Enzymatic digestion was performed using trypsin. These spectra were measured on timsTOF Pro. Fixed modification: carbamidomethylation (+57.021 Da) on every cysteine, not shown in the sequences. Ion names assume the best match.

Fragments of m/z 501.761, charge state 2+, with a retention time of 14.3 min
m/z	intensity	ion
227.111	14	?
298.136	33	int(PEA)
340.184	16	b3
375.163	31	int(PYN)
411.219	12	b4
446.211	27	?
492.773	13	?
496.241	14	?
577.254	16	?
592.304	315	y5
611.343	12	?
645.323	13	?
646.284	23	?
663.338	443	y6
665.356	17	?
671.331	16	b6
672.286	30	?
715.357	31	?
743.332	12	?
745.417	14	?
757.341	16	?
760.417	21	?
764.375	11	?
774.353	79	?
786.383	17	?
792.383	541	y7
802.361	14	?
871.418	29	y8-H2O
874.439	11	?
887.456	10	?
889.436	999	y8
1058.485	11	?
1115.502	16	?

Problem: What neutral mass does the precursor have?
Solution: Take the m/z, subtract 1.00728, multiply what remains by 2, and you get 1001.507 Da.

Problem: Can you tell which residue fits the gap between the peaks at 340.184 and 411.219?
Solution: The distance between the peaks is 71.035, which fits the residue mass of alanine (A), 71.037.

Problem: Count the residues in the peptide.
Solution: Peptide length = 9 residues.

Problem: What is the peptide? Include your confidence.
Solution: LPEAPYNAK 99%

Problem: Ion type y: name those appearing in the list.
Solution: y5, y6, y7 and y8.